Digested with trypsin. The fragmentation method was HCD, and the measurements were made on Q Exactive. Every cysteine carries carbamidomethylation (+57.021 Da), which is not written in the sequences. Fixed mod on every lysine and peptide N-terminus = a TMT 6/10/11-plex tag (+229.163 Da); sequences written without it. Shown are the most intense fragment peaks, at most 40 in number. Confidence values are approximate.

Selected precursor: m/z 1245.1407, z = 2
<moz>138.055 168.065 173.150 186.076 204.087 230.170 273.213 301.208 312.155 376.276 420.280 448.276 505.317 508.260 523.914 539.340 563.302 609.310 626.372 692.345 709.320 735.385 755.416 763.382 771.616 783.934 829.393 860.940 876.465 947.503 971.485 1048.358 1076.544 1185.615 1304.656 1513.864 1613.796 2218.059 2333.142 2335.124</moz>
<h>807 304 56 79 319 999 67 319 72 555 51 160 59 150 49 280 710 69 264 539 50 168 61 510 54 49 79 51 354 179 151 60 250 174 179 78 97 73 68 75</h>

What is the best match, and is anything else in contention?
AFDEAIAELDTLSEESYK
Confidence: 0.99
Next best: nothing close

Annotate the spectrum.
{"cleaved tag": 230.170, "a1": 273.213, "b1": 301.208, "y1": 376.276, "a2": 420.280, "b2": 448.276, "y2": 539.340, "b3": 563.302, "y3": 626.372, "b4": 692.345, "a5": 735.385, "y4": 755.416, "b5": 763.382, "b6": 876.465, "b7": 947.503, "y6": 971.485, "b8": 1076.544, "y8": 1185.615, "b10": 1304.656, "y12": 1613.796}

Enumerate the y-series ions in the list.
y1, y2, y3, y4, y6, y8 and y12.

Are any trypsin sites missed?
Missed cleavages: none.

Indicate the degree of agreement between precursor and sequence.
With a calculated m/z of 1245.1386, the error comes to +1.7 ppm.

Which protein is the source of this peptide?
14-3-3 protein zeta/delta (YWHAZ, P63104), residues 195 to 212.